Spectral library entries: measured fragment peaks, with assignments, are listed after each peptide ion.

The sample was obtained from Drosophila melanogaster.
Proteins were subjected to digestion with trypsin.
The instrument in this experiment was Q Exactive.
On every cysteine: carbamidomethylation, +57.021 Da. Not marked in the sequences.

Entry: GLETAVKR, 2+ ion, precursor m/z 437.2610
703.408:29% y6,
685.392:4% y6-H2O,
645.368:4%,
644.395:4%,
631.351:13%,
574.367:38% y5,
530.302:4%,
500.279:5%,
473.318:18% y4,
431.232:4%,
428.258:3% precursor-H2O++,
402.283:9% y3,
371.715:9%,
352.207:13% y6++,
343.203:34% y6-H2O++,
334.200:4%,
323.188:3%,
303.212:4% y2,
303.175:3%,
287.687:12% y5++,
243.133:9% int. LE,
228.168:3% int. VK,
226.019:17%,
215.139:20% int. LE-CO,
213.087:9%,
212.948:4%,
210.950:11%,
210.025:66%,
192.999:3%,
192.014:3%,
185.092:3%,
175.118:18% y1,
173.129:4%,
173.092:3% int. TA,
171.112:37% b2,
147.112:8%,
145.097:4% int. TA-CO,
143.118:100% a2,
136.076:3%,
130.086:5%,
129.102:41%,
115.086:2%,
110.071:5%,
104.053:11%,
102.055:15% immonium E,
98.984:28%,
92.017:4%,
86.097:61% immonium L/I,
84.081:21% immonium K-NH3,
84.045:4% immonium E-H2O,
74.061:4% immonium T,
72.081:14% immonium V,
70.066:20%,
68.877:3%
Confidence: confident

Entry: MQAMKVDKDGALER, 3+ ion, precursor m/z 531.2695
1130.615:11% y10,
1002.520:41% y9,
903.454:47% y8,
891.449:10%,
804.390:4%,
788.423:30% y7,
770.391:5%,
736.373:3%,
730.880:21% y13++,
722.367:48% y13-NH3++,
721.874:18% y13-H2O++,
713.364:6%,
675.369:5%,
673.365:5%,
666.850:100% y12++,
660.331:50% y6,
657.845:7% y12-H2O++,
656.311:5%,
631.331:23% y11++,
565.813:34% y10++,
563.245:5%,
545.304:63% y5,
541.282:5%,
519.590:25%,
513.921:4%,
501.763:9% y9++,
488.282:7% y4,
487.590:5% y13+++,
481.914:19%,
481.587:10%,
475.909:4%,
452.230:7% y8++,
448.215:5%,
430.248:15% int. AMKV,
417.246:12% y3,
412.236:5%,
394.715:7% y7++,
343.198:4% int. KVD,
331.181:5% int. AMK,
331.143:19% b3,
304.160:8% y2,
265.996:8%,
260.142:7% int. MK,
260.106:36% b2,
244.128:4% int. DK,
244.092:2% int. DGA,
243.080:20% b2-NH3,
226.119:5%,
210.024:8%,
203.085:4% int. AM,
201.123:9%,
200.103:5% int. QA,
185.024:10%,
184.040:15%,
178.052:5%,
175.119:29% y1,
175.090:8% int. AM-CO,
171.113:3%,
149.074:44%,
147.113:4%,
143.118:10%,
129.102:82%,
127.086:7%,
120.081:5%
Confidence: confident

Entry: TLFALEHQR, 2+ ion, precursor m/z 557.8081
900.471:32% y7,
883.468:2%,
753.404:21% y6,
682.368:17% y5,
569.279:14% y4,
539.321:60%,
539.244:2%,
486.293:62%,
468.285:7%,
450.739:14% y7++,
440.239:9% y3,
429.236:13%,
411.225:83%,
389.240:28%,
383.230:19%,
377.204:2% y6++,
362.209:3% b3,
358.198:2%,
341.688:6% y5++,
340.188:21%,
314.172:2% int. ALE,
305.061:3%,
303.177:3% y2,
298.141:6%,
282.182:39%,
276.156:100%,
264.171:19%,
258.146:52%,
254.188:7%,
245.129:6%,
244.166:2%,
243.136:7%,
240.135:18%,
219.114:7%,
215.140:30% b2,
214.155:3%,
211.145:13%,
211.010:6%,
210.026:9%,
201.124:16%,
201.087:2%,
197.129:2% b2-H2O,
187.145:61% a2,
187.109:3%,
183.149:13%,
178.054:6%,
175.119:11% y1,
169.098:68%,
157.133:2%,
147.113:29%,
143.119:3%,
141.103:32%,
136.076:7%,
130.087:10%,
129.103:29%,
120.081:22% immonium F,
110.072:7% immonium H,
102.056:3% immonium E,
101.072:9% immonium Q,
96.934:6%,
87.056:2%,
86.097:78% immonium L/I,
84.082:20%,
84.045:3% immonium E-H2O
Confidence: fairly confident